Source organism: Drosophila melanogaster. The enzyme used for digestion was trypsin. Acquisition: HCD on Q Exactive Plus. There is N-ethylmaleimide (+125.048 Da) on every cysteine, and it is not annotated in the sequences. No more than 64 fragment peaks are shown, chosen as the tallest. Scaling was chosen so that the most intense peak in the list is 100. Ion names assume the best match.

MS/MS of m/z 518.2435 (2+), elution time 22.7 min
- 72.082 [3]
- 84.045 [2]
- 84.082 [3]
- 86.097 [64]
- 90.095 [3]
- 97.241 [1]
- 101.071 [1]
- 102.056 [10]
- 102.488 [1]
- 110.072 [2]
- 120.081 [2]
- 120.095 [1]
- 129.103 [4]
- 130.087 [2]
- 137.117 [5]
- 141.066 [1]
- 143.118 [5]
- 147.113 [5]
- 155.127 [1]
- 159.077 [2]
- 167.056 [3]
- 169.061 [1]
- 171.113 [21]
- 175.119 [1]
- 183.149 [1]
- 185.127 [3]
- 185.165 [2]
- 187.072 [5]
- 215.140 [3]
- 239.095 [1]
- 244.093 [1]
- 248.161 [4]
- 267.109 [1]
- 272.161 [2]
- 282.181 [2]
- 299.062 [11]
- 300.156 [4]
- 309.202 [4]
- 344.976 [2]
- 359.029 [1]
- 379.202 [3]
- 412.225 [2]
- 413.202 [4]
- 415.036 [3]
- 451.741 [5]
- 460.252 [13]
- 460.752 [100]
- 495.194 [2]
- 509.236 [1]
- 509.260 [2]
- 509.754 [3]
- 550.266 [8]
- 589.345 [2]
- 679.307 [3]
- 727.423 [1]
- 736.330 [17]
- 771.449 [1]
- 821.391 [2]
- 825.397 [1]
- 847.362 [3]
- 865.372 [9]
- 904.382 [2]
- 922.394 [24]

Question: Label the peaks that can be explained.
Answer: 147.113 (y1 +K), 248.161 (y2 +T), 379.202 (y3 +M), 550.266 (y5 +GN), 679.307 (y6 +E), 736.330 (y7 +G), 865.372 (y8 +E), 922.394 (y9 +G), 171.113 (b2 +LG), 300.156 (b3 +E), 129.103 (y1-H2O), 130.087 (y1-NH3), 847.362 (y8-H2O), 904.382 (y9-H2O), 143.118 (a2), 272.161 (a3), 509.236 (parent-H2O^2+), 159.077 (int GE-CO), 169.061 (int GE-H2O), 187.072 (int GE), 244.093 (int GEG), 84.045 (imm E-H2O), 84.082 (imm K-NH3), 86.097 (imm L/I), 102.056 (imm E)

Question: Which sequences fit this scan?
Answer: LGEGEGNMTK (confident)

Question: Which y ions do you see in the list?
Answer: y1, y2, y3, y5, y6, y7, y8 and y9.